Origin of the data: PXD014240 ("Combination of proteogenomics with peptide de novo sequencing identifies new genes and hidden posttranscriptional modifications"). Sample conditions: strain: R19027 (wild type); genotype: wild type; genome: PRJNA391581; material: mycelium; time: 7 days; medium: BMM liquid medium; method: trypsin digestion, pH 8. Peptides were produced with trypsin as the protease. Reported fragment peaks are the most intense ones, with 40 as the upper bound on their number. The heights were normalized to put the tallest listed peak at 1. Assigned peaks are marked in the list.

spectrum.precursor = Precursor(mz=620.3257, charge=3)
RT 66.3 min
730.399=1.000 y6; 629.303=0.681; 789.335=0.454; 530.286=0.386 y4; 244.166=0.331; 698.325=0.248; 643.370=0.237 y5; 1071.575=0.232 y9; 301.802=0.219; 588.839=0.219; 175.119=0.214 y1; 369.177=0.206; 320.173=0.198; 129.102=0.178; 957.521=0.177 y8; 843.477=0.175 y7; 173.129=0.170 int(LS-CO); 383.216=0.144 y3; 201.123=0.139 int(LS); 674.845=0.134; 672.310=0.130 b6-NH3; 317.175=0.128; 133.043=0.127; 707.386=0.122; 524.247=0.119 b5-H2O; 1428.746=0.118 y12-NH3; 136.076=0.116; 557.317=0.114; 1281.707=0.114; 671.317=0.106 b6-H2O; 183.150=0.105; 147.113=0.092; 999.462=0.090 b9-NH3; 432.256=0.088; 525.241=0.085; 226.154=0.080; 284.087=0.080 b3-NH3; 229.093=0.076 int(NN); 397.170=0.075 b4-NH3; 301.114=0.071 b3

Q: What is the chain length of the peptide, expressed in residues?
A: Residues: 16.

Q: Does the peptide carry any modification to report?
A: No modifications to list.

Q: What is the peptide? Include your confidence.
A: QGDIQFVNNLSIFHAR
Conf.: 0.99
Other candidates: none

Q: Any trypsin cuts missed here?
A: Zero.

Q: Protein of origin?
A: TauD/TfdA-like domain-containing protein (SMACR_03635, A0A8S9A3P2), residues 341 to 356.